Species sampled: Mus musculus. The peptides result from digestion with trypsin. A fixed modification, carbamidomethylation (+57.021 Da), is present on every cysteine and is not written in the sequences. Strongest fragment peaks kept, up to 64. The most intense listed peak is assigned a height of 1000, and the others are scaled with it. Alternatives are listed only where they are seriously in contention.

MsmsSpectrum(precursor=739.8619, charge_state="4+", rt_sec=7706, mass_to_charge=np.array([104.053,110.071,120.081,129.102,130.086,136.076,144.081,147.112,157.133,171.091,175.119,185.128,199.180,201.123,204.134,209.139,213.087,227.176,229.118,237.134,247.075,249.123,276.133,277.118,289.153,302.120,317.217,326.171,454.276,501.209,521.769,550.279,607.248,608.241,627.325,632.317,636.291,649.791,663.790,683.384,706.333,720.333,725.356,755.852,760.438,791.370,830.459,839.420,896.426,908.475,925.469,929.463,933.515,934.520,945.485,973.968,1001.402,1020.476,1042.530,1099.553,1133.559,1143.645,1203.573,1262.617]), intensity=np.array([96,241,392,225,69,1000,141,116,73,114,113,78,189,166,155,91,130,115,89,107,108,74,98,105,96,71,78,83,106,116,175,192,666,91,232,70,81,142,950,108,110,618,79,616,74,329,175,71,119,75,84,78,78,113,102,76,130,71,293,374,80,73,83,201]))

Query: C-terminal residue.
That is lysine (K).

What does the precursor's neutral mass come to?
The expression (m/z − 1.00728) × 4 evaluates to 2955.418 Da.

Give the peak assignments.
- 136.076: imm. Y
- 663.790: b11++
- 607.248: b10++
- 720.333: b12++
- 755.852: b13++
- 120.081: imm. F
- 1099.553: y10
- 791.370: b14++
- 1042.530: y9
- 110.071: imm. H
- 129.102: y1-H2O
- 1262.617: y11
- 550.279: y10++
- 199.180: internal LL-CO
- 521.769: y9++
- 201.123: internal DL-CO
- 204.134: y2
- 1001.402: b8
- 213.087: internal DP
- 501.209: b8++
- 147.112: y1
- 227.176: internal LL
- 683.384: y6
- 237.134: b2
- 454.276: y4
- 945.485: y8
- 209.139: a2
- 229.118: internal DL
- 326.171: internal PDL
- 636.291: b5
- 185.128: internal LA
- 317.217: y3
- 249.123: internal FT
- 157.133: internal LA-CO
- 130.086: y1-NH3

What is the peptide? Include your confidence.
HVFDHYSDPDLLAALYGPDFTQHLGK
ID confidence: 99%

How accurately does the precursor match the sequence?
Theoretical m/z = 739.8621, thus error = -0.2 ppm.

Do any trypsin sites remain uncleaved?
The peptide contains none.